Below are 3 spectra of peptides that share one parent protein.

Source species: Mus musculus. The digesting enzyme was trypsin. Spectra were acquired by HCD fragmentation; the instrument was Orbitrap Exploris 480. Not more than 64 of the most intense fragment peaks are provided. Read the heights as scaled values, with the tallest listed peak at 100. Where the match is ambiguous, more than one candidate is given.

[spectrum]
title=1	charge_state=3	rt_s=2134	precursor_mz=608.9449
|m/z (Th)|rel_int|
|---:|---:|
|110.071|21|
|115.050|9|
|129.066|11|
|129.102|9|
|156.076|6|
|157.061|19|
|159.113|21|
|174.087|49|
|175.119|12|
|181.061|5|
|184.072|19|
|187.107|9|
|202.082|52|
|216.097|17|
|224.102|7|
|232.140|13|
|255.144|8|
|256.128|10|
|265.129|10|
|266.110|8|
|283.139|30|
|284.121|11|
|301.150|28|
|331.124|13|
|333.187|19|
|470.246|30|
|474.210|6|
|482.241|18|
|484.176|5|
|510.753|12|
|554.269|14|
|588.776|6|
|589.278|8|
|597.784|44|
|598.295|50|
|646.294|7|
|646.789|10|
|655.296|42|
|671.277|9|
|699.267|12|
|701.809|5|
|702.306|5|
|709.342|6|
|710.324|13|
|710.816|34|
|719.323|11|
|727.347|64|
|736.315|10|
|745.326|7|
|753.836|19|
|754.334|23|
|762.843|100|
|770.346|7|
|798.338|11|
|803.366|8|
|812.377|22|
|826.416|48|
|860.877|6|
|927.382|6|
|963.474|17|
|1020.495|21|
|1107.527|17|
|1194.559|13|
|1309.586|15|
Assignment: NSVSQDSSGHVEQHTGR
Posterior probability: 0.99
Assignments: y14(2+) at 762.843; y6 at 727.347; b2 at 202.082; a2 at 174.087; y7 at 826.416; y11(2+) at 597.784; y12(2+) at 655.296; y13-NH3(2+) at 710.816; b3-H2O at 283.139; y4 at 470.246; b3 at 301.150; y14-NH3(2+) at 754.334; y15(2+) at 812.377; y9 at 1020.495; int. SV-CO at 159.113; H immonium at 110.071; y3 at 333.187; b2-H2O at 184.072; y14-H2O(2+) at 753.836; y8(2+) at 482.241; y8 at 963.474; y10 at 1107.527; int. SQ at 216.097; y12 at 1309.586; y10(2+) at 554.269; y6-NH3 at 710.324; int. SQD at 331.124; y11 at 1194.559; y2 at 232.140; y9(2+) at 510.753; y1 at 175.119; b3-NH3 at 284.121; y13(2+) at 719.323; y12-NH3(2+) at 646.789; int. SV at 187.107; y11-H2O(2+) iso1 at 589.278; y15-H2O(2+) at 803.366; y12-H2O(2+) at 646.294; y11-H2O(2+) at 588.776; y6-H2O at 709.342

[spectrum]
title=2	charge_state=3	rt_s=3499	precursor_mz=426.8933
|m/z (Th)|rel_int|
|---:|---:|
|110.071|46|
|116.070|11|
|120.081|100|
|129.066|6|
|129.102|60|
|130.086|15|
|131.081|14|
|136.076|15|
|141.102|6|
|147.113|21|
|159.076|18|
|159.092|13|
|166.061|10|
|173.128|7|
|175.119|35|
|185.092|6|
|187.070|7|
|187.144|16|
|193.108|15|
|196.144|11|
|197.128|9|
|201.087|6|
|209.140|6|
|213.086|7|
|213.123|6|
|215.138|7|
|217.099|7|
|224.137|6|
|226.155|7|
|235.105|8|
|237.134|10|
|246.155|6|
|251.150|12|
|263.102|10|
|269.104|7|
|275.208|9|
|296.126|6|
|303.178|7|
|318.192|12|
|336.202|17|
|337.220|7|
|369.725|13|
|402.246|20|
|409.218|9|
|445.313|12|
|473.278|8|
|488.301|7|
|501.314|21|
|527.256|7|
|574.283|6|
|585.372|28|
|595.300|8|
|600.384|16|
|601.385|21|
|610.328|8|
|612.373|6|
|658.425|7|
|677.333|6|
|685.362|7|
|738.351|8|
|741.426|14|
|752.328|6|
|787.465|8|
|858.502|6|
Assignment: FDASAENVGIKK
Posterior probability: 0.99
Assignments: F immonium at 120.081; y1-H2O at 129.102; y1 at 147.113; y1-NH3 at 130.086; y4 at 445.313; b2 at 263.102; y2 at 275.208; a2 at 235.105; y7 at 787.465; y6 at 658.425; y8 at 858.502
Probable second peptide in the scan: HVVPNEVVVQR (3+), giving y1 at 175.119; b2 at 237.134; y2 at 303.178; b3 at 336.202; y3 at 402.246; y4 at 501.314; y5 at 600.384

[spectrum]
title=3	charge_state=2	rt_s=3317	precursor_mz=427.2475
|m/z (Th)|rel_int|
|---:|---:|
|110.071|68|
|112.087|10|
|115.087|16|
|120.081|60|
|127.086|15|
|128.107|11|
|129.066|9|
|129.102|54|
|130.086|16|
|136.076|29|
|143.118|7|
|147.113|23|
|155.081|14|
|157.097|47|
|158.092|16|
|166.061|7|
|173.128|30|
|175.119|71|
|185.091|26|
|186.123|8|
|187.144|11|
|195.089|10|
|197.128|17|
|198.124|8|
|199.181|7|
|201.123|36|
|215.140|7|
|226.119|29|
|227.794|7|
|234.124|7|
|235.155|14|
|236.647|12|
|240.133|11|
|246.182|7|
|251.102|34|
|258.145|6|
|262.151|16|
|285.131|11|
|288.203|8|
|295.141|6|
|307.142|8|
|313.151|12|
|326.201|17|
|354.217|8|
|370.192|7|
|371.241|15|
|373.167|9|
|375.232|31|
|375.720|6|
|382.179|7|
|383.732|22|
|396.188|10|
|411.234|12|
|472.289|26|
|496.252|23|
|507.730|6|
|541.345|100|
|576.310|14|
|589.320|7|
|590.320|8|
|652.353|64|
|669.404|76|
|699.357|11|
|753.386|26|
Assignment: SPQLGPVR
Posterior probability: 0.99
Assignments: y5 at 541.345; y6 at 669.404; y1 at 175.119; a2 at 157.097; b2 at 185.091; y7(2+) at 383.732; y1-NH3 at 158.092; y3 at 371.241; y4-NH3 at 411.234; b3 at 313.151; R-NH3 immonium at 112.087; y3-NH3 at 354.217; b3-H2O at 295.141

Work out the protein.
Proliferation marker protein Ki-67 (Mki67, E9PVX6).